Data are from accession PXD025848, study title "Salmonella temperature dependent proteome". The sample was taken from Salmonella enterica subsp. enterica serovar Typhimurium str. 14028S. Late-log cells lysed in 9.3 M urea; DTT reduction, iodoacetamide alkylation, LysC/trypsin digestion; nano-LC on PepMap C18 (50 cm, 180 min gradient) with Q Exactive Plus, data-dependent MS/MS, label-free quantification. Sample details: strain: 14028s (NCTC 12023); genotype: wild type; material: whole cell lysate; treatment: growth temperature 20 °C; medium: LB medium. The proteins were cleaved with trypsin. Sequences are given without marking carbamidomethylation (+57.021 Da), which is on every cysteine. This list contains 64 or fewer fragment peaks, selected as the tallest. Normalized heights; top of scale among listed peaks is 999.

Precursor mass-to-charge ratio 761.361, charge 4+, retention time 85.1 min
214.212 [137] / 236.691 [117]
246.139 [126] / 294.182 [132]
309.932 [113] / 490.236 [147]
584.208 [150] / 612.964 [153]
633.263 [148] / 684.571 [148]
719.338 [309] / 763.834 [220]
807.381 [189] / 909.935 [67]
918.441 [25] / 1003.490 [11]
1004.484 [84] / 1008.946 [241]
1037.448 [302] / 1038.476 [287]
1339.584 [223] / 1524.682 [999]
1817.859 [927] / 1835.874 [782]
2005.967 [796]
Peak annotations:
* 719.34 = y7
* 909.94 = b15-NH3++
* 918.44 = b15++
* 1003.49 = b17++
* 1037.45 = y10
* 1524.68 = b12
* 1817.86 = b15-H2O
* 1835.87 = b15
* 2005.97 = b17
First choice: YRDERYPTQSPMPLTVACASPEMASGK, probability 60% or something unlisted, probability 40%